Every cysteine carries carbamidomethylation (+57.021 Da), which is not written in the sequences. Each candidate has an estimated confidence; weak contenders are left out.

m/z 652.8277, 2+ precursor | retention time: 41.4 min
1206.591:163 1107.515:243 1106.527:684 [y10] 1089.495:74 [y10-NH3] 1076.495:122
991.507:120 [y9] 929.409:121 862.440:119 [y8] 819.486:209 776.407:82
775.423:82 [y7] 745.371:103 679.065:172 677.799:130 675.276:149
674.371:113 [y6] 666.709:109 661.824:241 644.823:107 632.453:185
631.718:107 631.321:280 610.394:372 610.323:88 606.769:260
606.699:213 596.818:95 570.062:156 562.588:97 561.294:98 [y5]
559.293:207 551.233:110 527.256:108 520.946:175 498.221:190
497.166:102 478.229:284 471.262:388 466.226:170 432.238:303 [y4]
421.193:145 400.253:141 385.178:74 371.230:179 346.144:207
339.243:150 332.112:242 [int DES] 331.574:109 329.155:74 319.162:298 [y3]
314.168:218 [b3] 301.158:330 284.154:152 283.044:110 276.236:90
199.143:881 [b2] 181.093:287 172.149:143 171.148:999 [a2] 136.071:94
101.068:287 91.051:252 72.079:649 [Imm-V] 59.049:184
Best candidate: VVDESTLEIN(deam)GK - 85%; or something else - 15%
Modifications: deamidation on N10
Molecular formula: C55H93N13O23
Calculated mass: 1303.6507 Da
Mass error: -7.6 ppm
Explained intensity: 36%
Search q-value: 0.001

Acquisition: Taxon: Morus alba. Digestion of the proteins employed trypsin. Spectra were acquired by CID fragmentation; the instrument was 6550 iFunnel Q-TOF LC/MS.